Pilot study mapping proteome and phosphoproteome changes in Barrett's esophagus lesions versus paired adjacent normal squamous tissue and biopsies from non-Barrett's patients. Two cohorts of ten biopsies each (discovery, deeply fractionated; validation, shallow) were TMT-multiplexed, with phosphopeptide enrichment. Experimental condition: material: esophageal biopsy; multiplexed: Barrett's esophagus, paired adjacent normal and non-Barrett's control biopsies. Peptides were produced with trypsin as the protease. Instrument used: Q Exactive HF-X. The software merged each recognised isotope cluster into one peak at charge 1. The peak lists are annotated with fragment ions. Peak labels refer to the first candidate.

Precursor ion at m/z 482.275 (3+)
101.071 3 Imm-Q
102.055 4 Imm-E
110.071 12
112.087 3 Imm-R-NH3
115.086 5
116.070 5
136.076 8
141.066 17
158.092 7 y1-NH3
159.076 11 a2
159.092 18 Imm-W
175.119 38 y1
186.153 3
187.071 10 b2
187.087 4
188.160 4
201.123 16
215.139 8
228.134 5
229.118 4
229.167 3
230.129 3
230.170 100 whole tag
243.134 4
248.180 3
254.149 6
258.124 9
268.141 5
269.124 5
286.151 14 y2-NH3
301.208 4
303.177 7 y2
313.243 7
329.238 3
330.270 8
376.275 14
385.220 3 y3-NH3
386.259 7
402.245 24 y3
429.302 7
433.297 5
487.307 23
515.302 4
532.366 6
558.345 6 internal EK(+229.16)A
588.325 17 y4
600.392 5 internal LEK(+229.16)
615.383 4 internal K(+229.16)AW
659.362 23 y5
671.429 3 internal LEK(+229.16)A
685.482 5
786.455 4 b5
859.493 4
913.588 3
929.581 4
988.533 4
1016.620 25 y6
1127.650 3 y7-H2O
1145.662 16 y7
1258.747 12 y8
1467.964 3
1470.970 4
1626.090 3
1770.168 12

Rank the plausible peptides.
ADLEK(+229.16)AWVQR
Estimated probability: 0.99
Could also be: n/a